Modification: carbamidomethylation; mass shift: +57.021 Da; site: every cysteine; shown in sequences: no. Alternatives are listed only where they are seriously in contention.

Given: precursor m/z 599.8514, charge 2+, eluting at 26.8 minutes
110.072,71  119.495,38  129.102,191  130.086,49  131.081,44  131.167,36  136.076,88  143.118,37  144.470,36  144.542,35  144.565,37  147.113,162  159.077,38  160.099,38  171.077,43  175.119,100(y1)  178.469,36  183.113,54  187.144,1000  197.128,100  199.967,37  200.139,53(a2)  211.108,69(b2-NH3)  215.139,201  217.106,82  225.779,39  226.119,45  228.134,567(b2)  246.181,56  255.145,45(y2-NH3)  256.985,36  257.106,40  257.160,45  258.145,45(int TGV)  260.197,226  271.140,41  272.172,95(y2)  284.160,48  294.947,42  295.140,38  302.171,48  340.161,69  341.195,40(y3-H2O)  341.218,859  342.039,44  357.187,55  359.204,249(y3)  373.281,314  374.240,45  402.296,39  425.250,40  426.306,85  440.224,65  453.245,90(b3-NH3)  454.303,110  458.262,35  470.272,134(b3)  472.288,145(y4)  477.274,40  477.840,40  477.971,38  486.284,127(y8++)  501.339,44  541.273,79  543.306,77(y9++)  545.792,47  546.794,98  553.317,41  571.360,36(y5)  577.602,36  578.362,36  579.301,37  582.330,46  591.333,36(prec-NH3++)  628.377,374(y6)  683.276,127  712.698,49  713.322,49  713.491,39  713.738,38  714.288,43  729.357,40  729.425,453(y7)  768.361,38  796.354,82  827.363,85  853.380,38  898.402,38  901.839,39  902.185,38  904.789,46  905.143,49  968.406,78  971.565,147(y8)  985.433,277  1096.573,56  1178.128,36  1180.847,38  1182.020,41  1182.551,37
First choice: LNK(gg)TGVISPR (confidence 99%)
Mods: a diglycine remnant of ubiquitin on K3 | Elemental formula: C51H91N17O16 | Mass error: +4.4 ppm | Backbone bonds with an ion: 9 of 9 | Source protein: 40s ribosomal protein s22 (rps22, Q9UUP9) | Residues: 69-78 | Species: Phaffia rhodozyma | Neutral mass: 1197.688 Da | Residues whose order the peaks leave open: none

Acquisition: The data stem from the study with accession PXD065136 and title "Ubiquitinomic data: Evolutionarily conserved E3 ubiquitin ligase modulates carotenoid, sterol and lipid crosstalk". The biological source of the sample is Phaffia rhodozyma. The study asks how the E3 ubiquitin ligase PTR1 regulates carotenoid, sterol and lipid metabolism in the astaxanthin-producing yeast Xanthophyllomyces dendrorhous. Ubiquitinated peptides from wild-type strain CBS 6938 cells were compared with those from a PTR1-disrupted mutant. Conditions of this sample: strain: CBS 6938; genotype: wild type; material: cells; time: 12 h culture; extract: K-ε-GG ubiquitin remnant peptide enrichment. The proteins had been digested by trypsin. Recorded with HCD fragmentation (instrument: Q Exactive HF-X).